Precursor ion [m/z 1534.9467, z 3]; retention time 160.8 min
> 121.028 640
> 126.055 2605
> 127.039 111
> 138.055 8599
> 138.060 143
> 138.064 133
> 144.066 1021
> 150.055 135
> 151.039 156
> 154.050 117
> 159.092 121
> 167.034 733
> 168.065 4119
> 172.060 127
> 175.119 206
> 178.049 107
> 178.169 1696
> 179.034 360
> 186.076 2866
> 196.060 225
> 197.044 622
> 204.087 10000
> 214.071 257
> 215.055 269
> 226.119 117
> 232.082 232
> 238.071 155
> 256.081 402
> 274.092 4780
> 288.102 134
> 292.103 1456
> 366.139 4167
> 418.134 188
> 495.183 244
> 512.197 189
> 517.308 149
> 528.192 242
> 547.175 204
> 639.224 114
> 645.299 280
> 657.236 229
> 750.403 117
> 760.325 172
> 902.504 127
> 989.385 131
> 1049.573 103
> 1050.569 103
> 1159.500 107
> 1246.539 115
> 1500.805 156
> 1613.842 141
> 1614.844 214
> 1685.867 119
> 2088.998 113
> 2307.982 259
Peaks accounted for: nothing assigned
Leading candidate: unidentified
Observed mass: 4601.818 Da

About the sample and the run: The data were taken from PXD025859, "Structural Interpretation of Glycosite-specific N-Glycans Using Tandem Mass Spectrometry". Conditions of this sample: organism: Mus musculus; material: brain; treatment: untreated; extract: C18 desalting, MAX then HILIC glycopeptide enrichment. The digestion used trypsin. The instrument was Orbitrap Fusion Lumos, and the fragmentation method was HCD.